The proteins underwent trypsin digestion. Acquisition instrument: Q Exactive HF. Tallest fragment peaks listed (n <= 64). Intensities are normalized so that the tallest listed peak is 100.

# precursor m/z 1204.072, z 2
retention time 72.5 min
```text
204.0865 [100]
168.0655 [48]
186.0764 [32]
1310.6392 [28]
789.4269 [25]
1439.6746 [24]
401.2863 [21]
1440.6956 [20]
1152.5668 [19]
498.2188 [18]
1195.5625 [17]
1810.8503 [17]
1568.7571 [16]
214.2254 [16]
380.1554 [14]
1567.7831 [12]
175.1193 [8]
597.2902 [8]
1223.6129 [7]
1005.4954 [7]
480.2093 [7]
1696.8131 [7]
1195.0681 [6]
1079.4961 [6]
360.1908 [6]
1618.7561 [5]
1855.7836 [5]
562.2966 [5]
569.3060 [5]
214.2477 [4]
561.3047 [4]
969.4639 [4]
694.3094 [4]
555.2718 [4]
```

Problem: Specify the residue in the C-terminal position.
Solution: It is arginine (R).

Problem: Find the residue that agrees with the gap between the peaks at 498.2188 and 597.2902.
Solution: Gap of 99.0714 observed, consistent with residue mass 99.0684 for valine (V).

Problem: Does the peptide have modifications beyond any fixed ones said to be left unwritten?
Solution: Yes, as follows: cyclisation to pyroglutamate on the N-terminus and carbamidomethylation on C15.

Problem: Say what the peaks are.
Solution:
175.12 y1
401.29 y3
480.21 b4-H2O
498.22 b4
597.29 b5
694.31 b6-NH3
789.43 y6
1005.50 y8
1079.50 b9-H2O
1152.57 y9
1195.07 precursor-H2O²⁺
1195.56 precursor-NH3²⁺
1223.61 y10
1310.64 y11
1439.67 y12
1567.78 y13
1696.81 y14
1810.85 y15

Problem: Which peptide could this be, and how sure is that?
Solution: [-17.0265]-QEKEVNEKESAFTDC[+57.0215]LDLLR
Match confidence: 0.99

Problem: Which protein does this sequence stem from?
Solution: Fibrinogen C-terminal domain-containing protein (DPMN_008971, A0A9D4RXT6), residues 135 to 154.

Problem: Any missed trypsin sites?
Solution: 2 in total, after K3 and K8.